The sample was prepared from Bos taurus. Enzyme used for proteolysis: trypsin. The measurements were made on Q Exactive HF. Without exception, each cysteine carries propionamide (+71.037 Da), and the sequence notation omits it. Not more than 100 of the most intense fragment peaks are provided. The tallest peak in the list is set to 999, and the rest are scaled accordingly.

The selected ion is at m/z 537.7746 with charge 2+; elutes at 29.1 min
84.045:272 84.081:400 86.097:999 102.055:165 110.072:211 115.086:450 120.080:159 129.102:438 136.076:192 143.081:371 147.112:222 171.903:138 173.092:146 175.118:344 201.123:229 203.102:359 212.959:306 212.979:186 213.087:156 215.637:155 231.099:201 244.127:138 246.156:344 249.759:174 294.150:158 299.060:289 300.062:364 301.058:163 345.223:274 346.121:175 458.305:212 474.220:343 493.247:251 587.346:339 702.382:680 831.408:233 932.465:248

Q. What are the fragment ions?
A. 175.118: y1+, 246.156: y2+, 345.223: y3+, 458.305: y4+, 587.346: y5+, 702.382: y6+, 831.408: y7+, 932.465: y8+, 143.081: b2+, 244.127: b3+, 493.247: y9-H2O++, 115.086: a2+, 173.092: int. AT, 203.102: int. TE-CO, 213.087: int. TE-H2O, 231.099: int. TE, 346.121: int. TED, 84.045: immonium E-H2O, 86.097: immonium L/I, 102.055: immonium E

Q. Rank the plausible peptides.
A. AATEDELVAR, 99%

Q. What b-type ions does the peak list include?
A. b2 and b3.

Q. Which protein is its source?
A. Nesprin-3 (SYNE3, A0AAA9SDZ4), residues 475 to 484.

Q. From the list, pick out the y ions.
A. y1, y2, y3, y4, y5, y6, y7 and y8.